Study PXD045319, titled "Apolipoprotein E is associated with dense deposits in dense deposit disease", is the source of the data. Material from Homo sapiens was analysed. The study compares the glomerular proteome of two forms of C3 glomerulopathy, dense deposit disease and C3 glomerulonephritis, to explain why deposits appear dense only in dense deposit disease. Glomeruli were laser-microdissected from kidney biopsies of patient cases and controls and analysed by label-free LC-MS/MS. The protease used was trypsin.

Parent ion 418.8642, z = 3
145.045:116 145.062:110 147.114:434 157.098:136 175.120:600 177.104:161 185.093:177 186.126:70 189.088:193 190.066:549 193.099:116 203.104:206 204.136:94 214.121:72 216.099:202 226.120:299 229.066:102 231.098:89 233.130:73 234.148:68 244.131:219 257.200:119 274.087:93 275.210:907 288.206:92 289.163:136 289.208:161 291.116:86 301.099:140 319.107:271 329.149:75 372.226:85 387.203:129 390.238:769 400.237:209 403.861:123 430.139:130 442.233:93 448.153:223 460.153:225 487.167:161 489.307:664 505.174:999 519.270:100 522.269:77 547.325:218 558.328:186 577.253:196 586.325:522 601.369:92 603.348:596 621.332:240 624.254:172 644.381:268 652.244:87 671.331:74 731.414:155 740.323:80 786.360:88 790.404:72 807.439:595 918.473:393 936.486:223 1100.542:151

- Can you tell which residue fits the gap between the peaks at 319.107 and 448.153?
  The gap comes to 129.046. The residue that fits is glutamate (E), residue mass 129.043.

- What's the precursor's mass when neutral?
  The calculation (m/z − 1.00728) × 3 returns 1253.571 Da.

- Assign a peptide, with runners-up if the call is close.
  [+57.0215]-C[+57.0215]TEGFNVDKK
Probability correct: 90%

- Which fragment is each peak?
  147.114 y1, 275.210 y2, 390.238 y3, 489.307 y4, 603.348 y5, 807.439 y7, 936.486 y8, 519.270 y9^2, 319.107 b2, 448.153 b3, 505.174 b4, 652.244 b5, 257.200 y2-H2O, 372.226 y3-H2O, 586.325 y5-NH3, 918.473 y8-H2O, 301.099 b2-H2O, 430.139 b3-H2O, 487.167 b4-H2O, 190.066 a1, 291.116 a2, 186.126 internal NV-CO, 203.104 internal TE-CO, 214.121 internal NV, 231.098 internal TE, 244.131 internal DK, 329.149 internal NVD

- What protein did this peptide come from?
  Vitronectin (VTN, P04004), residues 28 to 37.

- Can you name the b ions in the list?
  b2, b3, b4 and b5.

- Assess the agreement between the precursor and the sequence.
  The m/z should be 418.8643 in theory, so the error is -0.2 ppm.